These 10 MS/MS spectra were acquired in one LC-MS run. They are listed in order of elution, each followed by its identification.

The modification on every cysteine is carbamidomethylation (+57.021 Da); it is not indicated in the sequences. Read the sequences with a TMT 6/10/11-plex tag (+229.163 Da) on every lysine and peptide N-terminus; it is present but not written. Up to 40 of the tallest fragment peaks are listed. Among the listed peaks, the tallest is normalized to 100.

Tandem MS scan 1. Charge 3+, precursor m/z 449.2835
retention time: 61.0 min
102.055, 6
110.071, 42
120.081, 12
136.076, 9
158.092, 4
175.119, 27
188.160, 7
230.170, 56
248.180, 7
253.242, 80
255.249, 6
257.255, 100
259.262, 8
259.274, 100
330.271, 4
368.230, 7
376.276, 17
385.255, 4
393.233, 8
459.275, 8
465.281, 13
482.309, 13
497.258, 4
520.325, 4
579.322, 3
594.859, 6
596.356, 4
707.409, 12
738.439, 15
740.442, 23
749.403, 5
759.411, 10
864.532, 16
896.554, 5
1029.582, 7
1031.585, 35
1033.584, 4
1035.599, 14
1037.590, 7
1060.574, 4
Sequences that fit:
#1 KYNPPLR (confidence 0.99)
Formula: C57[13C]8H106N14[15N]2O14
Cleavages seen: 5 of 6
Order taken from the database: P5-L6
Peak annotations: imm. Y = 136.076 | y(1)-NH3 = 158.092 | y(1) = 175.119 | whole tag = 230.170 | y(3)-NH3 = 368.230 | y(3) = 385.255 | y(4)-NH3 = 465.281 | y(4) = 482.309 | y(5)-NH3 = 579.322 | y(5) = 596.356 | y(6) = 759.411 | b(3) = 864.532

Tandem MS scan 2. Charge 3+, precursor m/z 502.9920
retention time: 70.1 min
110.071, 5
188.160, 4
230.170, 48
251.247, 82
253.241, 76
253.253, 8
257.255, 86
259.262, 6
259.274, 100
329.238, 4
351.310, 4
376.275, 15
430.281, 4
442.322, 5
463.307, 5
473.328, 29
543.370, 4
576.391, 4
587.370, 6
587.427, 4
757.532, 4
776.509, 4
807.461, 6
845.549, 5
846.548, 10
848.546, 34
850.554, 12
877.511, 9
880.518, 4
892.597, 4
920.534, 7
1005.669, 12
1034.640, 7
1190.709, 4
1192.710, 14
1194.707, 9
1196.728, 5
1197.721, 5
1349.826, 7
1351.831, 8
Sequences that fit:
#1 KIGYNPK (confidence 0.90)
Formula: C62[13C]12H122N13[15N]3O16
Cleavages seen: 6 of 6
Order taken from the database: none
Peak annotations: whole tag = 230.170 | y(1) = 376.275 | y(2) = 473.328 | y(3) = 587.370 | b(1) = 587.427 | b(3) = 757.532 | y(5) = 807.461 | y(6) = 920.534 | b(5) = 1034.640

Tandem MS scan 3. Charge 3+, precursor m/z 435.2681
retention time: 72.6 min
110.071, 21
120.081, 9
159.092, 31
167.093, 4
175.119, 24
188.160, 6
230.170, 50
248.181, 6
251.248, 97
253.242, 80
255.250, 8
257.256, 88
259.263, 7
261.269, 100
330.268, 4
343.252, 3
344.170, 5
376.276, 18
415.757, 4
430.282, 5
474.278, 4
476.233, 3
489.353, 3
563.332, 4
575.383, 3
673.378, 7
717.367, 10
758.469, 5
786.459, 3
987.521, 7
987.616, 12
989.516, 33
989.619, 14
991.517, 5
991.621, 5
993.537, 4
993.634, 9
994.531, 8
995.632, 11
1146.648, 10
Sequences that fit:
#1 KGGELWR (confidence 0.90)
Formula: C54[13C]8H100N14[15N]2O14
Cleavages seen: 3 of 6
Order taken from the database: G2-E4, L5-W6
Peak annotations: imm. W = 159.092 | y(1) = 175.119 | whole tag = 230.170 | y(2)-NH3 = 344.170 | b(4)++ = 415.757 | y(3) = 474.278 | y(6) = 717.367

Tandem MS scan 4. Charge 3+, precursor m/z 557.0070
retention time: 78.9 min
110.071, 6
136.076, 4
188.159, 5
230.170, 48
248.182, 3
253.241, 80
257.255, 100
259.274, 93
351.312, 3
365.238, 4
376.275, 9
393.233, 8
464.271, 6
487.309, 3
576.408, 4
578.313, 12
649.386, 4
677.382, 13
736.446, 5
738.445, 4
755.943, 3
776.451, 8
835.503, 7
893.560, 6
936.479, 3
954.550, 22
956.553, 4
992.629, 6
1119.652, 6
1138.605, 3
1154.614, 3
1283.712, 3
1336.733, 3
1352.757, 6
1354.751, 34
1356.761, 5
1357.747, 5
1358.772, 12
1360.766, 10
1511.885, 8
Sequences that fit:
#1 YANVVCKK (confidence 0.90)
Formula: C67[13C]12H132N15[15N]3O18S
Cleavages seen: 7 of 7
Order taken from the database: none
Peak annotations: imm. Y = 136.076 | whole tag = 230.170 | a(1) = 365.238 | y(1) = 376.275 | b(1) = 393.233 | b(2) = 464.271 | b(3) = 578.313 | a(4) = 649.386 | b(4) = 677.382 | b(5) = 776.451 | y(3) = 893.560 | b(6) = 936.479 | y(4) = 992.629

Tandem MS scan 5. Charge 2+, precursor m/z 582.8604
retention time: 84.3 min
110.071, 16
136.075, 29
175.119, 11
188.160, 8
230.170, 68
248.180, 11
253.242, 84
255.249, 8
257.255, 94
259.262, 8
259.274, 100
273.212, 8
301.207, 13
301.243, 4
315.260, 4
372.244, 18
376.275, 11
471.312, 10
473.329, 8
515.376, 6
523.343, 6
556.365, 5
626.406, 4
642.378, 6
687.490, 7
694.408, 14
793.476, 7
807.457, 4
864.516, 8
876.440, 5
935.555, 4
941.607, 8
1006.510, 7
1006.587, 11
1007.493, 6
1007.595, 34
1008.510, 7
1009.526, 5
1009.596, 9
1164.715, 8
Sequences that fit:
#1 AAVGNFK (confidence 0.90)
Formula: C48[13C]8H91N11[15N]2O13
Cleavages seen: 5 of 6
Order taken from the database: G4-N5
Peak annotations: whole tag = 230.170 | a(1) = 273.212 | b(1) = 301.207 | b(2) = 372.244 | y(1) = 376.275 | b(3) = 471.312 | y(2) = 523.343 | b(5) = 642.378 | y(4) = 694.408 | y(5) = 793.476 | y(6) = 864.516 | parent = 1164.715

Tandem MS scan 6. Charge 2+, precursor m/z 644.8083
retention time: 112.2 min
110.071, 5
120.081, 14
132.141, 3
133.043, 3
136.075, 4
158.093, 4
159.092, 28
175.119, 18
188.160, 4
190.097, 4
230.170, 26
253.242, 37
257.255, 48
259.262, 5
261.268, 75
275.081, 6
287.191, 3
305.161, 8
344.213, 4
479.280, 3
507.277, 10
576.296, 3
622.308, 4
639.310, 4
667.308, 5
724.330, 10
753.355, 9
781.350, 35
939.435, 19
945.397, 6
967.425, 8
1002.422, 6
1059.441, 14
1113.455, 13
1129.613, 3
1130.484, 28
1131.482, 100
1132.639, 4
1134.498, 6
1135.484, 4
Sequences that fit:
#1 GGYCGGWFR (confidence 0.99)
Formula: C56[13C]4H82N15[15N]O14S
Cleavages seen: 8 of 8
Order taken from the database: none
Peak annotations: imm. F = 120.081 | imm. C(cam) = 133.043 | imm. Y = 136.075 | y(1)-NH3 = 158.093 | imm. W = 159.092 | y(1) = 175.119 | whole tag = 230.170 | internal CGG = 275.081 | b(1) = 287.191 | y(2)-NH3 = 305.161 | b(2) = 344.213 | a(3) = 479.280 | b(3) = 507.277 | y(5) = 622.308 | a(4) = 639.310 | b(4) = 667.308 | b(5) = 724.330 | a(6) = 753.355 | b(6) = 781.350 | a(7) = 939.435 | y(7) = 945.397 | b(7) = 967.425 | y(8) = 1002.422

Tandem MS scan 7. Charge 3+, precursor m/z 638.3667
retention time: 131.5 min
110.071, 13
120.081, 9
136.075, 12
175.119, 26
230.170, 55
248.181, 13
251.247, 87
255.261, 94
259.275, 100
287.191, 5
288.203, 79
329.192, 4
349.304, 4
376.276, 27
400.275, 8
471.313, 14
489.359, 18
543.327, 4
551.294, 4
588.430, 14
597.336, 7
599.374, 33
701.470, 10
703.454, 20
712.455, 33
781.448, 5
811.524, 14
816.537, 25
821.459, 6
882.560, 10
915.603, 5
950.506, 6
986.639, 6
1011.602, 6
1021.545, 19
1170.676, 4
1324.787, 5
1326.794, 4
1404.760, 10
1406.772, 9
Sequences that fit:
#1 GLAQLVAEM[Oxidation]RPVDLR (confidence 0.98)
Formula: C80[13C]4H146N23[15N]O24S
Cleavages seen: 10 of 14
Order taken from the database: M9-D13
Peak annotations: y(1) = 175.119 | whole tag = 230.170 | b(1) = 287.191 | y(2) = 288.203 | b(2) = 400.275 | b(3) = 471.313 | b(4) = 599.374 | b(5) = 712.455 | b(6) = 811.524 | b(7) = 882.560 | b(8) = 1011.602
Probably co-isolated: KNPQAVLDVLK, 3+, precursor 638.08. Ions: y(1) = 376.276 | y(2) = 489.359 | y(3) = 588.430 | b(2) = 701.470 | y(4) = 703.454 | y(5) = 816.537 | y(6) = 915.603 | y(7) = 986.639

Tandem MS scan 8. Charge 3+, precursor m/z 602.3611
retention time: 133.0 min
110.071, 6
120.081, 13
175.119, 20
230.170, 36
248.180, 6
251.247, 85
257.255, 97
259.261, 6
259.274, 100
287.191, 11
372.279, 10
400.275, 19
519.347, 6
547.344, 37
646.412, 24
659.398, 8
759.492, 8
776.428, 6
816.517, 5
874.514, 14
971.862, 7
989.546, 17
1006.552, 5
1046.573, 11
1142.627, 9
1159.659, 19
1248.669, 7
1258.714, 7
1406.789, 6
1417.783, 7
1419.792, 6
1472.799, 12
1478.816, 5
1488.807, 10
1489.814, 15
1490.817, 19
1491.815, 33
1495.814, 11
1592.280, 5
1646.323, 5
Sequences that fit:
#1 GLFVIDDKGNLR (confidence 0.99)
Formula: C76[13C]8H139N19[15N]2O22
Cleavages seen: 8 of 11
Order taken from the database: K8-L11
Peak annotations: imm. F = 120.081 | y(1) = 175.119 | whole tag = 230.170 | b(1) = 287.191 | a(2) = 372.279 | b(2) = 400.275 | a(3) = 519.347 | b(3) = 547.344 | b(4) = 646.412 | b(5) = 759.492 | y(5) = 816.517 | b(6) = 874.514 | b(7) = 989.546 | y(7) = 1046.573 | y(8)-NH3 = 1142.627 | y(8) = 1159.659 | y(9) = 1258.714

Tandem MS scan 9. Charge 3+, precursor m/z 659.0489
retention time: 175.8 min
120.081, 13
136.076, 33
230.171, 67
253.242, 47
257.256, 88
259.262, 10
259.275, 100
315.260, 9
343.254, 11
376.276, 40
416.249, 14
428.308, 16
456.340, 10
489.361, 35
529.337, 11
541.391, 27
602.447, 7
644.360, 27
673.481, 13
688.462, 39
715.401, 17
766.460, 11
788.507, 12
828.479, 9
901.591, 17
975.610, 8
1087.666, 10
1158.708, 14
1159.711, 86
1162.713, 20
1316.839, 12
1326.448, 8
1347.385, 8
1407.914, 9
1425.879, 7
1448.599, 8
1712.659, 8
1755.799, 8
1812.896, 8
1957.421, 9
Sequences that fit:
#1 VVLFYQETGGYLK (confidence 0.99)
Formula: C89[13C]8H149N17[15N]2O24
Cleavages seen: 6 of 12
Order taken from the database: V1-V2, Y5-T8, G9-Y11
Peak annotations: imm. F = 120.081 | imm. Y = 136.076 | whole tag = 230.171 | y(1) = 376.276 | b(2) = 428.308 | y(2) = 489.361 | b(3) = 541.391 | b(4) = 688.462 | y(5) = 766.460
Probably co-isolated: WIDAILK, 2+, precursor 658.92. Ions: b(2) = 529.337 | y(3) = 602.447 | b(3) = 644.360 | y(4) = 673.481 | b(4) = 715.401 | y(5) = 788.507 | b(5) = 828.479 | y(6) = 901.591

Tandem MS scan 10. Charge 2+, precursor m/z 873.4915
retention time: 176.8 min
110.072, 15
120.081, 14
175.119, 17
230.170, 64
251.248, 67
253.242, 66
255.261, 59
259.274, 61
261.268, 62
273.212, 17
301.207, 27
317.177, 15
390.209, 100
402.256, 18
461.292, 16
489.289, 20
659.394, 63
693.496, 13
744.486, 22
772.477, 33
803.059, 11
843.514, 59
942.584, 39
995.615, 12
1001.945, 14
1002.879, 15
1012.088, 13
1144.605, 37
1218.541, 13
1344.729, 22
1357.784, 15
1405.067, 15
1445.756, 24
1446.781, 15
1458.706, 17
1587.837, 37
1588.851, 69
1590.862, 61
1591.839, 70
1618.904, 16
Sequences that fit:
#1 ATSLGIAVLWDGGTR (confidence 0.99)
Formula: C75[13C]4H129N20[15N]O23
Cleavages seen: 10 of 14
Order taken from the database: L9-D11, G12-T14
Peak annotations: y(1) = 175.119 | whole tag = 230.170 | a(1) = 273.212 | b(1) = 301.207 | y(4) = 390.209 | b(2) = 402.256 | a(3) = 461.292 | b(3) = 489.289 | b(5) = 659.394 | a(6) = 744.486 | b(6) = 772.477 | b(7) = 843.514 | b(8) = 942.584 | y(11) = 1144.605 | y(13) = 1344.729

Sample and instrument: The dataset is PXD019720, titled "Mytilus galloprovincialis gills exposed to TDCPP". The sample was prepared from Mytilus galloprovincialis. Peptides were generated by digestion with trypsin. Which instrument? LTQ Orbitrap Elite.